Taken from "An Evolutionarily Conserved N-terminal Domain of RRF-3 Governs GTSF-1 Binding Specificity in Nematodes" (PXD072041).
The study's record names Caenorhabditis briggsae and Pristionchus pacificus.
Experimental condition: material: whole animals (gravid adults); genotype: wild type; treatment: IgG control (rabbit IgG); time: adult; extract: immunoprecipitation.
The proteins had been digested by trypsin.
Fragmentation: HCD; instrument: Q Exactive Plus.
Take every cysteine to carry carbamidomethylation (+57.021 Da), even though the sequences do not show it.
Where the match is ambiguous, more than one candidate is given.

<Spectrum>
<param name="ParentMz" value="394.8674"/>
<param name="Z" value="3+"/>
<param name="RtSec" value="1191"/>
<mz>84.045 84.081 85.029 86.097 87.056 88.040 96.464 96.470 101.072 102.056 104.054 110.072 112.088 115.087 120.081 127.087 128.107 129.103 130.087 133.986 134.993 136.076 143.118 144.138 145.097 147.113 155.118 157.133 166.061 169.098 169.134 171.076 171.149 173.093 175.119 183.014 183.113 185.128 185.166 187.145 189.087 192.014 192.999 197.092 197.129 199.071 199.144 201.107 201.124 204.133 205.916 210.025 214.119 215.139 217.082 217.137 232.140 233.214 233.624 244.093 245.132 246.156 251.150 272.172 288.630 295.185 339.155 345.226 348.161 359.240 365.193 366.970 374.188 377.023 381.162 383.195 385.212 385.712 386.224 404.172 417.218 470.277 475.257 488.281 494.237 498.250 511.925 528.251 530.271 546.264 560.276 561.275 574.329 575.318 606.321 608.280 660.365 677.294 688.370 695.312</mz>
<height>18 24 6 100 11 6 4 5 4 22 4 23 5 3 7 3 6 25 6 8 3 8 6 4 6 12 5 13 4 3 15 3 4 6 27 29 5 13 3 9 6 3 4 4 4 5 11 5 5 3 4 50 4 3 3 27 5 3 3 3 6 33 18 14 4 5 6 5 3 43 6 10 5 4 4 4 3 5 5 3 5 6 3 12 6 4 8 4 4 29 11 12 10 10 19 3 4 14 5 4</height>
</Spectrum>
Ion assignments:
- y1 +R, 175.119
- y2 +A, 246.156
- y3 +L, 359.240
- y4 +E, 488.281
- y5 +S, 575.318
- b2 +LH, 251.150
- b3 +N, 365.193
- b4 +E, 494.237
- b5 +N, 608.280
- b6 +S, 695.312
- b6^2, 348.161
- y4-H2O, 470.277
- b6-H2O, 677.294
- b6-H2O^2, 339.155
- b7-NH3^2, 404.172
- imm(E-H2O), 84.045
- imm(L/I), 86.097
- imm(N), 87.056
- imm(E), 102.056
- imm(H), 110.072
- imm(R-NH3), 112.088
Match: LHNENSELAR (confidence 99%)
Mods: none
Chemical formula: C48H79N17O18
Calculated monoisotopic mass: 1181.5789 Da
Backbone bonds with an ion: 8 of 9
Protein match: Myo-2 (WBGene00116910, A0A2A6D0B2)
Location: 2065-2074
Neutral mass: 1181.580 Da
Residues the ladder does not order: L1-H2